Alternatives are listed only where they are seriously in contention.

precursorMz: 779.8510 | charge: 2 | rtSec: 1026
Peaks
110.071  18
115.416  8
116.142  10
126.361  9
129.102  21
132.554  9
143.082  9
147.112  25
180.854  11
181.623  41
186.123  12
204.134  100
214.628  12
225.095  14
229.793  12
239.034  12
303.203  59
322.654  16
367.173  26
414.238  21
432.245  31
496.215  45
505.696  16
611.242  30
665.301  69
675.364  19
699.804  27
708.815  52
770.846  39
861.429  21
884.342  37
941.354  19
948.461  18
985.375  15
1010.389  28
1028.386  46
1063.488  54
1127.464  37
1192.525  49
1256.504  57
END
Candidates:
* AASHEDSGESGVEVGK (prob. 99%)
Elemental formula: C62H99N19O28
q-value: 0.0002
Precursor neutral mass: 1557.687 Da
Cleavage: one end was not made by the enzyme
Annotation: y1 (147.112) | y2 (204.134) | y3 (303.203) | y4 (432.245) | y7 (675.364) | y9 (861.429) | y10 (948.461) | y11 (1063.488) | y12 (1192.525) | y13^2 (665.301) | y14^2 (708.815) | b2 (143.082) | b4 (367.173) | b5 (496.215) | b6 (611.242) | b9 (884.342) | b11 (1028.386) | b12 (1127.464) | b13 (1256.504) | y1-H2O (129.102) | y2-H2O (186.123) | y4-H2O (414.238) | y14-H2O^2 (699.804) | b11-H2O (1010.389) | b11-H2O^2 (505.696) | p-H2O^2 (770.846) | H immonium (110.071)

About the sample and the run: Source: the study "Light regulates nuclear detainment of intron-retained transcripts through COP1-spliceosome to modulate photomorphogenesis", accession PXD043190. Sample: Arabidopsis thaliana. Conditions of this sample: genotype: DCS2 overexpression (YFP tag); treatment: immunoprecipitation bait DCS2 (YFP tag). The protease used was trypsin. Fragmentation: HCD; instrument: Orbitrap Fusion.